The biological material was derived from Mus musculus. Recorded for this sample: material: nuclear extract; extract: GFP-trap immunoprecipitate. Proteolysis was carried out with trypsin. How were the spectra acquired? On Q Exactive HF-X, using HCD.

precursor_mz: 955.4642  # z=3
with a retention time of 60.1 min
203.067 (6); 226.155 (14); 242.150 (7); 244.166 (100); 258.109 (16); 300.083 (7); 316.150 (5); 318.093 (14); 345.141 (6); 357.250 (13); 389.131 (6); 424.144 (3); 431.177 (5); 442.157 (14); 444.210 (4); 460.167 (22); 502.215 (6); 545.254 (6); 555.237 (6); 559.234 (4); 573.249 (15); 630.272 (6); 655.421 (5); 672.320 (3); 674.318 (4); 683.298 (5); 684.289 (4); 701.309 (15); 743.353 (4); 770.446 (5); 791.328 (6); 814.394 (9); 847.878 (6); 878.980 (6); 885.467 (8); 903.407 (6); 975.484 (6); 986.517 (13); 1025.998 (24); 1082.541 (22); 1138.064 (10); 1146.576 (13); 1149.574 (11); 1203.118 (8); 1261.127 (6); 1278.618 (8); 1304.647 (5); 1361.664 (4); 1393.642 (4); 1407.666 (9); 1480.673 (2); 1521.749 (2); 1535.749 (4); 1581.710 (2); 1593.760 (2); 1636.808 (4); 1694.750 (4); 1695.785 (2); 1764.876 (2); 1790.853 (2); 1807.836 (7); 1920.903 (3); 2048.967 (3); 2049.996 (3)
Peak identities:
| m/z | ion |
|---|---|
| 244.166 | y2 |
| 1025.998 | y18(2+) |
| 1082.541 | y19(2+) |
| 460.167 | b5 |
| 258.109 | b3 |
| 573.249 | b6 |
| 701.309 | b7 |
| 442.157 | b5-18 |
| 226.155 | y2-18 |
| 318.093 | internal DSD |
| 1146.576 | y20(2+) |
| 357.250 | y3 |
| 986.517 | y9 |
| 1149.574 | y10 |
| 1138.064 | y20-17(2+) |
| 814.394 | b8 |
| 1407.666 | y12 |
| 885.467 | y8 |
| 1278.618 | y11 |
| 1203.118 | y21(2+) |
| 300.083 | internal DSD-18 |
| 242.150 | internal LQ |
| 555.237 | b6-18 |
| 975.484 | y17(2+) |
| 545.254 | a6 |
| 345.141 | b4 |
| 203.067 | internal DS |
| 389.131 | internal ADSD |
| 431.177 | internal DSDL |
| 683.298 | b7-18 |
| 655.421 | y6 |
| 770.446 | y7 |
| 316.150 | internal SDL |
| 1636.808 | y14 |
| 1535.749 | y13 |
| 1361.664 | y24(2+) |
| 444.210 | internal SDLQ |
| 684.289 | b7-17 |
| 1764.876 | y15 |
Suggested sequence: AADSDLQITNAQTKEEYTDDNALIPK (99%)
PTMs: none
Elemental formula: C121H194N32O48
Monoisotopic mass: 2863.3723 Da
Share of listed intensity explained: 82%
Bonds covered: 20 of 25
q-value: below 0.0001
Source protein: E3 ubiquitin-protein ligase RBBP6 (Rbbp6, P97868)
Taxon: Mus musculus
Precursor neutral mass: 2863.371 Da
Residues whose order the peaks leave open: N10-A11, N21-L23, P25-K26